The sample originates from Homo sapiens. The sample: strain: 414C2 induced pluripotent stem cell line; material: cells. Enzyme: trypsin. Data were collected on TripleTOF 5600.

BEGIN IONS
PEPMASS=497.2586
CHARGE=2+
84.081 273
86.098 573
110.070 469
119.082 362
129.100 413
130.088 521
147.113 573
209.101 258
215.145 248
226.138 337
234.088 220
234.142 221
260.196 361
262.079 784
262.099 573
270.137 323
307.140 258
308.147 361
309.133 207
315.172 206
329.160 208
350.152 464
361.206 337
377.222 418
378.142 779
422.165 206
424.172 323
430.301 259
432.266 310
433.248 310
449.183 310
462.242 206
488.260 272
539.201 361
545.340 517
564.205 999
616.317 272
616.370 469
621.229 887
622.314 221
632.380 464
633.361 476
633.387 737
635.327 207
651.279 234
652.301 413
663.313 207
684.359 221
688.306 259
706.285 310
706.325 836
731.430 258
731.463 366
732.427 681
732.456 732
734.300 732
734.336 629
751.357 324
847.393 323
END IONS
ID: [Gln->pyro-Glu]-QEHADGLLK
Match confidence: confident
Mods: cyclisation to pyroglutamate on the N-terminus
Error: +10.0 ppm
Protein: Probable ATP-dependent RNA helicase DDX46 (DDX46, Q7L014)
Residues: 629-637
Species: Homo sapiens
Measured neutral mass: 992.503 Da
Fragment assignments: imm. K-17 = 84.081, imm. L/I = 86.098, imm. H = 110.070, y1-17 = 130.088, y1 = 147.113, y2 = 260.196, a3 = 350.152, y7^2 = 377.222, b3 = 378.142, y4 = 430.301, b4 = 449.183, y5 = 545.340, b5 = 564.205, y6 = 616.370, b6 = 621.229, b7 = 734.300, b8 = 847.393